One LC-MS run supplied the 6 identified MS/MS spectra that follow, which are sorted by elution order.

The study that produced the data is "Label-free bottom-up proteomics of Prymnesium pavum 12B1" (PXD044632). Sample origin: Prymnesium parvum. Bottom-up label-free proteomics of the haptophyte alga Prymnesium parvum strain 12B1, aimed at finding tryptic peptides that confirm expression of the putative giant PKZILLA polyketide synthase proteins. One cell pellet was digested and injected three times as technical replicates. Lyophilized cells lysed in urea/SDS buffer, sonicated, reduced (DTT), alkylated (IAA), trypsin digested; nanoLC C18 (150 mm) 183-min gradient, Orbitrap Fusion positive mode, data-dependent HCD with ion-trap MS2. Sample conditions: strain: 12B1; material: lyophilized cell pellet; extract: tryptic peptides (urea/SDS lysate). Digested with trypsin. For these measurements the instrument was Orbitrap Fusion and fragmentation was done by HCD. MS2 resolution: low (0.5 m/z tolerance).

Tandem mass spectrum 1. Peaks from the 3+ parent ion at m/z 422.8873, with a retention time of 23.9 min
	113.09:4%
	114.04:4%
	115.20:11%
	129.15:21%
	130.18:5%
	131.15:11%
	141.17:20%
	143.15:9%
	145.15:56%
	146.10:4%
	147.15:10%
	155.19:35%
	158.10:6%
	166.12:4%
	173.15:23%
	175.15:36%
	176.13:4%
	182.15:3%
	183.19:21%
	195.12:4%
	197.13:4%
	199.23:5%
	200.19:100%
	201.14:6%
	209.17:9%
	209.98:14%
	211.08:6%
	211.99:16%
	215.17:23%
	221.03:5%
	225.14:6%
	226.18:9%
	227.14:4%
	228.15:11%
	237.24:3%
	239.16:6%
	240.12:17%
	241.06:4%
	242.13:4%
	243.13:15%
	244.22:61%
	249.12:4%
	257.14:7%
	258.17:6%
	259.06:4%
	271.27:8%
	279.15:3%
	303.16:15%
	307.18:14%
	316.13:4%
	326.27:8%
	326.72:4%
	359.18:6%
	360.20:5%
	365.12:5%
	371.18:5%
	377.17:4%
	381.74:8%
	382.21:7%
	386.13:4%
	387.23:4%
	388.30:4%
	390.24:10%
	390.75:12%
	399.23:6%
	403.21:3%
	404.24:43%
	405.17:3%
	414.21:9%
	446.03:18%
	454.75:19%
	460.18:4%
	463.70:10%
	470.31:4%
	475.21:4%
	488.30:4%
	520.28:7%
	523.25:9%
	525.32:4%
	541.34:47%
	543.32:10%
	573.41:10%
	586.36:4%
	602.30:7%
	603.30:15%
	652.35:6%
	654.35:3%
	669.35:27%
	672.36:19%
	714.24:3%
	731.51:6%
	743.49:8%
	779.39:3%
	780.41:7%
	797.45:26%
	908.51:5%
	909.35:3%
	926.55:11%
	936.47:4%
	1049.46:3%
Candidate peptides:
#1 NILEQQHTQR	firm
PTMs: none | Error: -6.0 ppm | Taxon: Prymnesium parvum
Ions assigned: {"y1-NH3+": 158.10, "y1+": 175.15, "a2+": 200.19, "b2+": 228.15, "y4++": 271.27, "y2+": 303.16, "y6-H2O++": 390.24, "y6++": 399.23, "y3+": 404.24, "y3+ isotope": 405.17, "y7-H2O++": 454.75, "y7++": 463.70, "b4+": 470.31, "y8++": 520.28, "y4-H2O+": 523.25, "y4+": 541.34, "y5+": 669.35, "y6+": 797.45, "y7+": 926.55}

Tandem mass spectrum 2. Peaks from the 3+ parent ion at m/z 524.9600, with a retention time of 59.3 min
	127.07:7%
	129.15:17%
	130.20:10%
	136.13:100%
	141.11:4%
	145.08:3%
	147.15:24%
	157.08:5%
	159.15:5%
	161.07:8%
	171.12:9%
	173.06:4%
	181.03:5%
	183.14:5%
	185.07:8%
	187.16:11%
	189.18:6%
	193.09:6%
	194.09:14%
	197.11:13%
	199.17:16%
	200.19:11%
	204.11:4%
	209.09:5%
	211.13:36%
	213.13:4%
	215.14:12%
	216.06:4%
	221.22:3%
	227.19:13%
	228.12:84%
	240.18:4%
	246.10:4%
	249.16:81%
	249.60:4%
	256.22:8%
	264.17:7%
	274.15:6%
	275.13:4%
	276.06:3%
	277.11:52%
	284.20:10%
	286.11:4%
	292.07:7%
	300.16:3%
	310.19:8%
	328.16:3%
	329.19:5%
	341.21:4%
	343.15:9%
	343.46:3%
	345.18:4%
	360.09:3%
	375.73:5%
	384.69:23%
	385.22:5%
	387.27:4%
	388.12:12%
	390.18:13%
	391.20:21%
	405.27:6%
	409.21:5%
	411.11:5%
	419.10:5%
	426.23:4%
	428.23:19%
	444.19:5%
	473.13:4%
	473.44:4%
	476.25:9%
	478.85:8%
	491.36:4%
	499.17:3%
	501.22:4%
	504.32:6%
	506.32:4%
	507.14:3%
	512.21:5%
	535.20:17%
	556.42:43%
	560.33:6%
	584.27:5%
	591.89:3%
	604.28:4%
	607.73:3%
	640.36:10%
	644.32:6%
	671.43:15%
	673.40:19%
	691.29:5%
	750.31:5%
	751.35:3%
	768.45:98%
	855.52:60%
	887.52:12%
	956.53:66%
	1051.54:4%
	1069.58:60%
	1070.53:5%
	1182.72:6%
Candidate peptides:
#1 VQYILTSPDGRPVK	firm
PTMs: none | Error: -5.7 ppm | Taxon: Prymnesium parvum
Ions assigned: {"y1-H2O+": 129.15, "imm. Y": 136.13, "y1+": 147.15, "b2-NH3+": 211.13, "b2+": 228.12, "y2+": 246.10, "y3+": 343.15, "y7++": 384.69, "b3+": 391.20, "y8++": 428.23, "y9++": 478.85, "b4+": 504.32, "y10++": 535.20, "y5+": 556.42, "y11++": 591.89, "y6+": 671.43, "y12++": 673.40, "y7+": 768.45, "y8+": 855.52, "y9+": 956.53, "y10+": 1069.58, "y10+ isotope": 1070.53, "y11+": 1182.72}

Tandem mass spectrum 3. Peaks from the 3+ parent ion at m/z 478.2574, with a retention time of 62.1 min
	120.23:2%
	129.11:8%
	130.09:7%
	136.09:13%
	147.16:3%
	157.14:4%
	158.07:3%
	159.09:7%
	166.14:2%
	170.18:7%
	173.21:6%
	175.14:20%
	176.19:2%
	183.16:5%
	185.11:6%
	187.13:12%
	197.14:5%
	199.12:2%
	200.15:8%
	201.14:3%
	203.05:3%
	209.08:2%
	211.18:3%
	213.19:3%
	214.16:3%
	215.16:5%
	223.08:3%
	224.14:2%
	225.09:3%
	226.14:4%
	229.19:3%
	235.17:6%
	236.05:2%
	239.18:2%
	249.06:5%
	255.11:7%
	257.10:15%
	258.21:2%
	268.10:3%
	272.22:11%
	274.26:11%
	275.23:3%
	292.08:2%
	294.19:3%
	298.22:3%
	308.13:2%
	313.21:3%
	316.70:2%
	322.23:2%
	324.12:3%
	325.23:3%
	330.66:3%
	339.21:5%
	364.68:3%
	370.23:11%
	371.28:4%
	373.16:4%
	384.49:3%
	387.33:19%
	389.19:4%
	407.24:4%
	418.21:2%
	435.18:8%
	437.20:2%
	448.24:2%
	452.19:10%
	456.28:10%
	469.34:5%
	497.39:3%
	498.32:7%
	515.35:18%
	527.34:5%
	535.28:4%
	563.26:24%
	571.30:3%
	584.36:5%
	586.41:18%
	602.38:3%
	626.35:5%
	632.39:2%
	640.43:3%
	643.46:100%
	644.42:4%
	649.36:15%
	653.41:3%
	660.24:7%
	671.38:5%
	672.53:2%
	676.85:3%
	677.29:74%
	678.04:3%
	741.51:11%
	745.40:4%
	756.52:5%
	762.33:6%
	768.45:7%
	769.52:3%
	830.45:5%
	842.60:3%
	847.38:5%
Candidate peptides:
#1 DRYQNIGAQLVR	firm
PTMs: none | Error: -5.5 ppm | Taxon: Prymnesium parvum
Ions assigned: {"imm. Y": 136.09, "y1+": 175.14, "y2-NH3+": 257.10, "b2+": 272.22, "y2+": 274.26, "y3-NH3+ or y7-NH3++": 370.23, "y3+": 387.33, "a3+": 407.24, "b3+": 435.18, "y4+": 515.35, "b4+": 563.26, "y5+": 586.41, "y6+": 643.46, "y6+ isotope": 644.42, "a5+": 649.36, "b5+": 677.29, "y7+": 756.52, "b7+": 847.38}

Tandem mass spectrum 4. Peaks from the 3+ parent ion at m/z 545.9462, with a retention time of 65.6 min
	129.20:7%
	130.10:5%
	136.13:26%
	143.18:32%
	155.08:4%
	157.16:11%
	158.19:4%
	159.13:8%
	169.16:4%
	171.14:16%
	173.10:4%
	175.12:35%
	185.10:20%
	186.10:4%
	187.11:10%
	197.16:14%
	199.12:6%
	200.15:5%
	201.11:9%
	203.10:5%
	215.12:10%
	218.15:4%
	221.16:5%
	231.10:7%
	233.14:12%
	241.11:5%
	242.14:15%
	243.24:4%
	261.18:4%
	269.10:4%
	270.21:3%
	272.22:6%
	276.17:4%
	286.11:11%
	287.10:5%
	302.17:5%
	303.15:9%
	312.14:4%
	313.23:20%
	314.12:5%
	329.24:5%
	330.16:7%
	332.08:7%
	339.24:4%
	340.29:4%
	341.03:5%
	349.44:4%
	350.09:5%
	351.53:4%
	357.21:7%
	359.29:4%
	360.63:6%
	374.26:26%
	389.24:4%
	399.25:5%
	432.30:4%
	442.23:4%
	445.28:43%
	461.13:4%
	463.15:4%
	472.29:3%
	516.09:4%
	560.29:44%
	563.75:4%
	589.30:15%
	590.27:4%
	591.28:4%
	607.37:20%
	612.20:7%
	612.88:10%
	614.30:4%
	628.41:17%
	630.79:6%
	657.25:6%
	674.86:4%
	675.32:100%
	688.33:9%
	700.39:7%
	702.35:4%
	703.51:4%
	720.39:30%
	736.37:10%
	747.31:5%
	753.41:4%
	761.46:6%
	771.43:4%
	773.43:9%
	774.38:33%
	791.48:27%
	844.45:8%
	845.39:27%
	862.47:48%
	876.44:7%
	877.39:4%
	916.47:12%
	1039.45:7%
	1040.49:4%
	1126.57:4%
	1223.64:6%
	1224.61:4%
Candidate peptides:
#1 KFTETLAAVDDAAQR	firm
PTMs: none | Error: -5.9 ppm | Taxon: Prymnesium parvum
Ions assigned: {"y1-H2O+": 157.16, "y1+": 175.12, "b2+": 276.17, "y2-NH3+": 286.11, "y2+": 303.15, "y3-NH3+": 357.21, "y3+": 374.26, "y4+": 445.28, "y5+": 560.29, "b5-H2O+": 589.30, "b5+": 607.37, "y6+": 675.32, "b6-H2O+": 702.35, "b6+": 720.39, "b7-H2O+": 773.43, "y7+": 774.38, "b7+": 791.48, "b8-H2O+": 844.45, "y8+": 845.39, "b8+": 862.47, "y9+": 916.47}

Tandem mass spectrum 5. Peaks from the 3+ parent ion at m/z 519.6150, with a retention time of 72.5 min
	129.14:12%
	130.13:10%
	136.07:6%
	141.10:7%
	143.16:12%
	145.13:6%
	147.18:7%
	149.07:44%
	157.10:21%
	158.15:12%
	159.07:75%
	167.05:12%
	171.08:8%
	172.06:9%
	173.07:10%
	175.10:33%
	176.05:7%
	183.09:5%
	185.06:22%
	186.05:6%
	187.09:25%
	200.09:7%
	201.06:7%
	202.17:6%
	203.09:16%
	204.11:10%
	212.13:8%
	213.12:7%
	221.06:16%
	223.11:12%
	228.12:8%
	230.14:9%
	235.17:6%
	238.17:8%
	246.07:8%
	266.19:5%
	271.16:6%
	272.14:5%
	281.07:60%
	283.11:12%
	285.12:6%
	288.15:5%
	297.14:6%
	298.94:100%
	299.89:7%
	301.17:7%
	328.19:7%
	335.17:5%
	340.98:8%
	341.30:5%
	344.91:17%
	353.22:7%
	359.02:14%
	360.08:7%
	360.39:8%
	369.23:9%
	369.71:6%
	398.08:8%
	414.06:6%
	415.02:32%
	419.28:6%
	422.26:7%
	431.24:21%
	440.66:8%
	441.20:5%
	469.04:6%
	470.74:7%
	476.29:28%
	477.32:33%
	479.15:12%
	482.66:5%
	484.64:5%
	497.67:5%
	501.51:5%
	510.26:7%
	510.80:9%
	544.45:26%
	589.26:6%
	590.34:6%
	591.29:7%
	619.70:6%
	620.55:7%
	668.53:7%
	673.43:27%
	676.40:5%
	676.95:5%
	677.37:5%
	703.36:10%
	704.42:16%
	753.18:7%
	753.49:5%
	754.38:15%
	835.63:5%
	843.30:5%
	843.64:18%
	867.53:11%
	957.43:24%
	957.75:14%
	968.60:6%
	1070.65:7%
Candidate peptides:
#1 DAQTAINGLELAGKR	firm
PTMs: none | Error: -5.5 ppm | Taxon: Prymnesium parvum
Ions assigned: {"y1-H2O+": 157.10, "a2+": 159.07, "y1+": 175.10, "b2+": 187.09, "b3-H2O+": 297.14, "y3+": 360.39, "y12+++": 415.02, "y8++": 422.26, "y4+": 431.24, "y9++": 479.15, "y5+": 544.45, "y6+": 673.43, "y8+": 843.64, "y9+": 957.43, "y10+": 1070.65}

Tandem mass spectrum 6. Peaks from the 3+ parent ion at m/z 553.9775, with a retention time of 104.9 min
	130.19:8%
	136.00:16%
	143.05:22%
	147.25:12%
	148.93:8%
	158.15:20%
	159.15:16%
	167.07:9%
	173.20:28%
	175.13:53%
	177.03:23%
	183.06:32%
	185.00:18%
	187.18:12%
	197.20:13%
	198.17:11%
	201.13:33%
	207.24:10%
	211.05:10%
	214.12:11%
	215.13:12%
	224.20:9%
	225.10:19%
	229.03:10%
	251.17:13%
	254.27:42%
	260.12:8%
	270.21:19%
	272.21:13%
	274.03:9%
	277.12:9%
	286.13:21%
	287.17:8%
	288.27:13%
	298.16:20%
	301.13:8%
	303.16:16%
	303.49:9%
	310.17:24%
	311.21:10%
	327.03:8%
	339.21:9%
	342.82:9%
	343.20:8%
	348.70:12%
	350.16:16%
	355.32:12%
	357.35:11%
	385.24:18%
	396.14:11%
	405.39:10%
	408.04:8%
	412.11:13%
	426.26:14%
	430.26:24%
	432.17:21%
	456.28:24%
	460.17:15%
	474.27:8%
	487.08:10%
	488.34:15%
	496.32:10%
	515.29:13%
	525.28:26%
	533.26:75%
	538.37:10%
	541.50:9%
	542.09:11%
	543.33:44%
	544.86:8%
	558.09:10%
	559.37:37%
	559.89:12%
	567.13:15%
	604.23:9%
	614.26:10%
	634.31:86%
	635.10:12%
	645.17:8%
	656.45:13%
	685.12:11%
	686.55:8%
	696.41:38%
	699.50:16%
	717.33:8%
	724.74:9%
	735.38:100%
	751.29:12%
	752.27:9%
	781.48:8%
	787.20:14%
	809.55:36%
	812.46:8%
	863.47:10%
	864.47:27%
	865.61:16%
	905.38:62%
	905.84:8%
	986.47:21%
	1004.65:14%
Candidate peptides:
#1 ISAVTALVGLTTTEAGR	firm
PTMs: none | Error: -5.8 ppm | Taxon: Prymnesium parvum
Ions assigned: {"y1+": 175.13, "b2-H2O+": 183.06, "b2+": 201.13, "y2-H2O+": 214.12, "y2-NH3+": 215.13, "y3-NH3+": 286.13, "y3+": 303.16, "y4+": 432.17, "y5-H2O+ or a6+": 515.29, "b6-H2O+": 525.28, "y5+": 533.26, "b6+": 543.33, "y11++": 559.37, "y6+": 634.31, "b7+": 656.45, "y7-H2O+": 717.33, "y7+": 735.38, "b9+": 812.46, "y9+": 905.38}